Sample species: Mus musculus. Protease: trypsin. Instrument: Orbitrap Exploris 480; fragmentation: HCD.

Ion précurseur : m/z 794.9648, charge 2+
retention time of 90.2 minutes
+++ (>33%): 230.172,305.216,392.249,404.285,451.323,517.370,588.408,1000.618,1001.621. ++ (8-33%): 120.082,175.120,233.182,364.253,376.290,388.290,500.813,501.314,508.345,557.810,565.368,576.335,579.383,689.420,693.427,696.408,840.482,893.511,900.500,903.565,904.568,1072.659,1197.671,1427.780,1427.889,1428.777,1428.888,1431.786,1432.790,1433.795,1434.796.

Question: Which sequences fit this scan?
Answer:
- [+304.2071]-SPSIGFMNK[+304.2071]: strong

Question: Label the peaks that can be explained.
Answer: 120.082 imm F, 305.216 whole tag, 364.253 a1, 392.249 b1, 451.323 y1, 565.368 y2, 576.335 b3, 689.420 b4, 696.408 y3, 893.511 b6, 900.500 y5, 1197.671 y8

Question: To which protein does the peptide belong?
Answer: Ubiquitin-conjugating enzyme E2 H (Ube2h, P62257), residues 65 to 73.

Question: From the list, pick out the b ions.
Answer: b1, b3, b4 and b6.

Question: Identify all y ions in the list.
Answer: y1, y2, y3, y5 and y8.